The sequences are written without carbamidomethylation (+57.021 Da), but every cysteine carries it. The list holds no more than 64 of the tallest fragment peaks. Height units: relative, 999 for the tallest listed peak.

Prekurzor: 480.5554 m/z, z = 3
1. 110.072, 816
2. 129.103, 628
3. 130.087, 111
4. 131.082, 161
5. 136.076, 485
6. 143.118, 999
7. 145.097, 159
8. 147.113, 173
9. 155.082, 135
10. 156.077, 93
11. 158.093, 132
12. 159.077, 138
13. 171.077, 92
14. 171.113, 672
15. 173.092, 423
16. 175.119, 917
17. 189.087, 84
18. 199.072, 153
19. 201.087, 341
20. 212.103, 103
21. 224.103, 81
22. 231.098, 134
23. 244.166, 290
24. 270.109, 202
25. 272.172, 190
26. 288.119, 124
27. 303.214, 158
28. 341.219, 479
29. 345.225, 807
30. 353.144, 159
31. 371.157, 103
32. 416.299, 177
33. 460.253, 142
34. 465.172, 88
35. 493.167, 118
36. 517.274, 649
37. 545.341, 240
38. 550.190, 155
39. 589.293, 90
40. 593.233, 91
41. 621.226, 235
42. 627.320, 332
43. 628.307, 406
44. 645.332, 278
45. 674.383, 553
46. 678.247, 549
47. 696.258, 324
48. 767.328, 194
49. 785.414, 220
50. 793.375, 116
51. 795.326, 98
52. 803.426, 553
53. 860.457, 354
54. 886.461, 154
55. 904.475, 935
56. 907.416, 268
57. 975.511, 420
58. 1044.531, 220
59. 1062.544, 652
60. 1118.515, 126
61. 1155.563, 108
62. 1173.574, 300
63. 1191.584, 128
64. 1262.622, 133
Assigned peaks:
y1	175.119
y3	345.225
y4	460.253
y5	517.274
y6	645.332
b7	696.258
b8	795.326
y1-NH3	158.093
y6-NH3	628.307
b4-H2O	493.167
b5-H2O	550.190
b6-H2O	621.226
b7-H2O	678.247
a2	231.098
a8	767.328
imm H	110.072
Candidates:
1. EEDHGAGVQGN[Deamidated]GLR, probability 90%
Mods: deamidation on N11
Elemental formula: C57H90N20O24
Share of listed intensity explained: 31%
Cleavages seen: 6 of 13
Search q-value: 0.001
Source protein: non-specific serine/threonine protein kinase (LOC118272441, A0A2H1WXW3)
Order not shown by the fragments: E1-G7, G12-L13

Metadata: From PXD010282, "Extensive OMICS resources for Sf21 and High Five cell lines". Species in the dataset: Spodoptera frugiperda and Trichoplusia ni. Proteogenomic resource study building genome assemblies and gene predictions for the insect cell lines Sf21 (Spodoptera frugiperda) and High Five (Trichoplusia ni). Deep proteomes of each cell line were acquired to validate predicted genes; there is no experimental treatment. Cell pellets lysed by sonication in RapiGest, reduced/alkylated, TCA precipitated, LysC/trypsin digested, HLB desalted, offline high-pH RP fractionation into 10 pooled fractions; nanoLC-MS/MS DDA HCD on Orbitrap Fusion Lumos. Sample conditions: strain: Sf21; material: cells; extract: tryptic peptides, high pH reversed-phase prefractionated; method: MaxQuant Andromeda peak list, HCD FTMS. Protease used: trypsin. Fragments with a clear isotope pattern were recalculated as singly charged ions.